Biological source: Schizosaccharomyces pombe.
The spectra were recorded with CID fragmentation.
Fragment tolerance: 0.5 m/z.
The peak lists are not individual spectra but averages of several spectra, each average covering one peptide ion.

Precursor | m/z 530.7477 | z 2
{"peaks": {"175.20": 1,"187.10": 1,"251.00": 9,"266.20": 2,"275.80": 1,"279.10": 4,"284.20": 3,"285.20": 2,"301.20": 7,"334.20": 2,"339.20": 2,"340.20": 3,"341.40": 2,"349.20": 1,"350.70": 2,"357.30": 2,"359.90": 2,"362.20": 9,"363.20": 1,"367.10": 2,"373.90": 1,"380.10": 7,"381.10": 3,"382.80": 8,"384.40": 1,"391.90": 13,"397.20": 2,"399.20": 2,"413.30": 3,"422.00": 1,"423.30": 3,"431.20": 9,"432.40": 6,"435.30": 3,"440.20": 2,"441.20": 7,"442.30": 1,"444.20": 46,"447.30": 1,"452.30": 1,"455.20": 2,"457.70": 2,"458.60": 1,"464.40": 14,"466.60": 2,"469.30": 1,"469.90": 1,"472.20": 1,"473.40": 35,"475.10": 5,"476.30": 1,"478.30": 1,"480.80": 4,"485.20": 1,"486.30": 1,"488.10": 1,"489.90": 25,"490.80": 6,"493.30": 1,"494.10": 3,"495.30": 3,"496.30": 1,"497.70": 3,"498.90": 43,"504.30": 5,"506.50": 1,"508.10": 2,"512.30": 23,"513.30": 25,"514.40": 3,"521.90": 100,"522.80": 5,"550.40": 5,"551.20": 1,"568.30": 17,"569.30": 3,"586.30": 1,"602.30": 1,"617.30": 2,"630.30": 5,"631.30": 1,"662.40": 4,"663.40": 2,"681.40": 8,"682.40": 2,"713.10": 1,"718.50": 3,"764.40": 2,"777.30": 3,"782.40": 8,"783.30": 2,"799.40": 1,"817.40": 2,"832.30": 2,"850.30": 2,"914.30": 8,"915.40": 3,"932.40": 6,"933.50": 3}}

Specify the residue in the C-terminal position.
Lysine (K)

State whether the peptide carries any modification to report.
Yes, specifically oxidation on M6.

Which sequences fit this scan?
- DYTIHM[+15.9949]HK [secure]

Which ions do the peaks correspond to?
a2 = 251.00, y2-H2O = 266.20, b2 = 279.10, y2 = 284.20, b3-H2O = 362.20, b3-H2O iso1 = 363.20, b3 = 380.10, b3 iso1 = 381.10, y6^2 = 391.90, y3 = 431.20, y7-H2O^2 = 464.40, y7^2 = 473.40, prec-H2O^2 = 521.90, y4 = 568.30, y4 iso1 = 569.30, b5 = 630.30, b5 iso1 = 631.30, y5 = 681.40, y5 iso1 = 682.40, y6-H2O = 764.40, b6 = 777.30, y6 = 782.40, y6 iso1 = 783.30, b7 = 914.30, b7 iso1 = 915.40

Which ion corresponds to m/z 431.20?
The peak at m/z 431.20 is y3: the last 3 residues (MHK), charge 1+.